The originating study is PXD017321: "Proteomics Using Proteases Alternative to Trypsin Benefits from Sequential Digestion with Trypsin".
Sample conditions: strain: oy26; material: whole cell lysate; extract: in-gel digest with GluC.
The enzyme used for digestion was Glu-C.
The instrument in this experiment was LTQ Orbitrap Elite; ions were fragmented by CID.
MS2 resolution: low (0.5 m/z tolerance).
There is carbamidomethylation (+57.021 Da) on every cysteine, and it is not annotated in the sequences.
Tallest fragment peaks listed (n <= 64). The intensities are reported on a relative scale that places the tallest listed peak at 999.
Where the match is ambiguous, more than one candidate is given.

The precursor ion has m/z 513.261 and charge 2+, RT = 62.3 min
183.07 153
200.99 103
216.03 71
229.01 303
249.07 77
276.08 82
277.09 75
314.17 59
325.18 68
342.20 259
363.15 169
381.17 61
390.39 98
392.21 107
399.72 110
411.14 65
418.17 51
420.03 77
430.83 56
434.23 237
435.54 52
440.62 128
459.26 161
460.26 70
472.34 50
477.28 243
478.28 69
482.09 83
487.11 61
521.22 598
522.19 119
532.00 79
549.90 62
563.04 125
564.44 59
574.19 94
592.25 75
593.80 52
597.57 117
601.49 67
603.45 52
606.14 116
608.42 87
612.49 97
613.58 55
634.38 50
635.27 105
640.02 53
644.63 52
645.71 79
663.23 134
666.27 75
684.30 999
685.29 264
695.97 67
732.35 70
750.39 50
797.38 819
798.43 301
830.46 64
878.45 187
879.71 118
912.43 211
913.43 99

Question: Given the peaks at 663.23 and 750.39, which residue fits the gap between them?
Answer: Between the peaks lies a gap of 87.16, matching serine (S), for which the residue mass is 87.03.

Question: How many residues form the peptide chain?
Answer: 9 residues in total.

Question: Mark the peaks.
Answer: y2 +KE 276.08 | y3 +S 363.15 | y4 +A 434.23 | y5 +S 521.22 | y6 +Y 684.30 | y7 +I 797.38 | y8 +D 912.43 | b2 +ID 229.01 | b3 +I 342.20 | b5 +YS 592.25 | b6 +A 663.23 | b7 +S 750.39 | b8 +K 878.45 | y6-H2O 666.27 | b5-H2O 574.19 | b7-H2O 732.35 | a2 200.99 | a3 314.17 | a4 477.28 | y5 13C 522.19 | y6 13C 685.29 | y7 13C 798.43 | y8 13C 913.43

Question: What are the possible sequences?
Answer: IDIYSASKE
Confidence: 99%

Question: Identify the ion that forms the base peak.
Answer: That peak, m/z 684.30, is y6: the last 6 residues (YSASKE), charge 1+.

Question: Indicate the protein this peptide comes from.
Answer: Uncharacterized protein C1711.08 (SPBC1711.08, Q9P782), residues 107 to 115.

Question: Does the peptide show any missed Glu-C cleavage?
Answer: None were missed.

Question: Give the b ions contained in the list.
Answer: b2, b3, b5, b6, b7 and b8.